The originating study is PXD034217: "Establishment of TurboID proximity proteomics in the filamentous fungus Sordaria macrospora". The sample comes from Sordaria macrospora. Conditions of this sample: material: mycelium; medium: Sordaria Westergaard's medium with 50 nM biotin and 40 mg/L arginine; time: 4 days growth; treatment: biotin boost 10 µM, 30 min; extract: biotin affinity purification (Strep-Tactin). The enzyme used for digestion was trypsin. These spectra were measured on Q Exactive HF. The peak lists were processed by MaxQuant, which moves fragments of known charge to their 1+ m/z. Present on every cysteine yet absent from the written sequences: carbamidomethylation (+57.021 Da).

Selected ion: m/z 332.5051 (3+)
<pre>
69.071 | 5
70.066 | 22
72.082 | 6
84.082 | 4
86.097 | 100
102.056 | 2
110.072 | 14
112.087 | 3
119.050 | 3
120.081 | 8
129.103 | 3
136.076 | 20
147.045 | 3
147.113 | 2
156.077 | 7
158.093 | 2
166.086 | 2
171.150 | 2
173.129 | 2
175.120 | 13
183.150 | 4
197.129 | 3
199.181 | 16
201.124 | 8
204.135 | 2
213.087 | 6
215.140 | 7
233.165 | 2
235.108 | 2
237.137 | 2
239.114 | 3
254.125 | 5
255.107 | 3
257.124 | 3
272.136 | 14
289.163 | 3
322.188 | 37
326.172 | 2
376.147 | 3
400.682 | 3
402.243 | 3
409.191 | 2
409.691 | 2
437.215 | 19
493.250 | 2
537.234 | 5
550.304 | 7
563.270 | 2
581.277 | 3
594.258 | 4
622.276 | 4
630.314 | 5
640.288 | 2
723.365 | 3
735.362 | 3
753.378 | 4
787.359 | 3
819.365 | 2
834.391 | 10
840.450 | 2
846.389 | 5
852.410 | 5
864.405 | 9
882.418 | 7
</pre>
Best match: no confident match
Observed mass: 994.493 Da